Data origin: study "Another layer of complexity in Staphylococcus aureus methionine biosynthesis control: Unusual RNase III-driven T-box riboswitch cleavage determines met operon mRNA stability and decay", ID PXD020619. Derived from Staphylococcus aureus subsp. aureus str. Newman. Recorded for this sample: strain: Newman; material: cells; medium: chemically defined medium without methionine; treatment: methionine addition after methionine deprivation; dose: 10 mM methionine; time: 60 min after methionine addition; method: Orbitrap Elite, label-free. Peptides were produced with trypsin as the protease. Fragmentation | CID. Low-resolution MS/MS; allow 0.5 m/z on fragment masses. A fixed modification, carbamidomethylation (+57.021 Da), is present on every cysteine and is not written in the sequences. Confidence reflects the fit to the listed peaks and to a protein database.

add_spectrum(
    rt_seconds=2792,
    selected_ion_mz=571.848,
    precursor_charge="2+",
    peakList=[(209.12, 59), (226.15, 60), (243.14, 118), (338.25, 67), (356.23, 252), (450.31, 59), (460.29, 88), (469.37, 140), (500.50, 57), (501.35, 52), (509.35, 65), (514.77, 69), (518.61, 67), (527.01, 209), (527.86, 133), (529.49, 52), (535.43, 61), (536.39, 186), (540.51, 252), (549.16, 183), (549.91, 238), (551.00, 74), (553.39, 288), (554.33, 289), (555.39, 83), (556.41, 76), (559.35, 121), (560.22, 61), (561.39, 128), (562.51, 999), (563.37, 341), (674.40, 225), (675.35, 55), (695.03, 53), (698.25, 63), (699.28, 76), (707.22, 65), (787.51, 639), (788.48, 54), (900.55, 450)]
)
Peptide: NKIILTGLDR 99%
Formula: C50H91N15O15
Share of listed intensity explained: 51%
Bonds covered: 6 of 9
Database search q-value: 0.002
From protein: Poly(ribitol-phosphate) beta-N-acetylglucosaminyltransferase TarS (tarS, A0A0H3JPC6)
Organism: Staphylococcus aureus
Neutral mass: 1141.681 Da
Order taken from the database: G7-R10
Peak labels:
m/z 562.51: prec-H2O(2+)
m/z 787.51: y7
m/z 900.55: y8
m/z 356.23: b3
m/z 674.40: y6
m/z 469.37: b4
m/z 561.39: y5
m/z 243.14: b2
m/z 460.29: y4
m/z 514.77: y9(2+)
m/z 338.25: b3-H2O
m/z 226.15: b2-NH3
m/z 675.35: y6+i
m/z 788.48: y7+i